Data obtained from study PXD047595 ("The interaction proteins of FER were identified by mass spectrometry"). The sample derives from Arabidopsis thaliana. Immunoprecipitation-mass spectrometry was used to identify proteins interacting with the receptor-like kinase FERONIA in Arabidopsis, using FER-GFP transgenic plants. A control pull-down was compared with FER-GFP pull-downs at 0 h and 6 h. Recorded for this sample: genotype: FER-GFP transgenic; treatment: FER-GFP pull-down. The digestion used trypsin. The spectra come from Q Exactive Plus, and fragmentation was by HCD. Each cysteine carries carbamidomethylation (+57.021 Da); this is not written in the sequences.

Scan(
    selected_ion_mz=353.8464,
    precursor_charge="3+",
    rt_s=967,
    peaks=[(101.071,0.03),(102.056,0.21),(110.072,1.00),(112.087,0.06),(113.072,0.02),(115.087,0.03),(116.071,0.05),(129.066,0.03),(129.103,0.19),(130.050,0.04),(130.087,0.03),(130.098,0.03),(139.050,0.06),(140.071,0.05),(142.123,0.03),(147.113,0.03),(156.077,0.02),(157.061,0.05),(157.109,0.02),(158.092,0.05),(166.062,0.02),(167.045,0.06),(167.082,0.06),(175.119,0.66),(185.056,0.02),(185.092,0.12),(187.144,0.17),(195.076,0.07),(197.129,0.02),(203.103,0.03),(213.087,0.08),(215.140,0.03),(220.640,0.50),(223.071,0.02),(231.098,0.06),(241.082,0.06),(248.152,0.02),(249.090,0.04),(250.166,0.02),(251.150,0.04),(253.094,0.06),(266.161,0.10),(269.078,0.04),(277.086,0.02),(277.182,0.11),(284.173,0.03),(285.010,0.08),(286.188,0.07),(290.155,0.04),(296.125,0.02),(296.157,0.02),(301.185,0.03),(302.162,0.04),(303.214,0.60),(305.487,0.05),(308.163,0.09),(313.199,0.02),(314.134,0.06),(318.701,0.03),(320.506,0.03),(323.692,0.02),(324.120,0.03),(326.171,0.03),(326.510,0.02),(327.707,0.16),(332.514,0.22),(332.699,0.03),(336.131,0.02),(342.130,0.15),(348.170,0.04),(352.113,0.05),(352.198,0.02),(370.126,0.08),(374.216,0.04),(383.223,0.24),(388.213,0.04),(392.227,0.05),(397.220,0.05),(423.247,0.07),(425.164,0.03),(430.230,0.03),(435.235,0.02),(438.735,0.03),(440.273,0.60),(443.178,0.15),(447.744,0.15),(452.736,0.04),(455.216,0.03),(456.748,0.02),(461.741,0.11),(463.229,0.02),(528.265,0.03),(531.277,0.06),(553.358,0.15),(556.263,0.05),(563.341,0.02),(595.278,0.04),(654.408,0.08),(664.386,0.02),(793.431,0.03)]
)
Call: M(+15.99)EETLHKR
P(correct): 99%
Not ruled out: none in contention
Mods: oxidation on M1 | Theoretical neutral mass: 1058.5179 Da | Error: -0.5 ppm | Matched intensity: 69% | Bond coverage: 7 of 7 | Protein match: Chaperone protein ClpC1, chloroplastic (CLPC1, Q9FI56) | Position in protein: 602-609 | Precursor neutral mass: 1058.517 Da | Residues the ladder does not order: none
Annotation: 102.056: immonium E; 110.072: immonium H; 112.087: immonium R-NH3; 157.109: y1-H2O; 158.092: y1-NH3; 175.119: y1; 187.144: internal TL-CO; 197.129: internal TL-H2O; 203.103: internal ET-CO; 213.087: b2-CH4SO; 215.140: internal TL; 220.640: y3 2+; 231.098: internal ET; 249.090: a2; 251.150: internal LH; 266.161: internal HK; 277.086: b2; 277.182: y4 2+; 286.188: y2-NH3; 303.214: y2; 318.701: y5-H2O 2+; 327.707: y5 2+; 332.514: precursor-CH4SO 3+; 342.130: b3-CH4SO; 348.170: precursor-NH3 3+; 352.198: internal TLH; 383.223: y6-H2O 2+; 392.227: y6 2+; 423.247: y3-NH3; 440.273: y3; 443.178: b4-CH4SO; 447.744: y7-H2O 2+; 456.748: y7 2+; 553.358: y4; 556.263: b5-CH4SO; 654.408: y5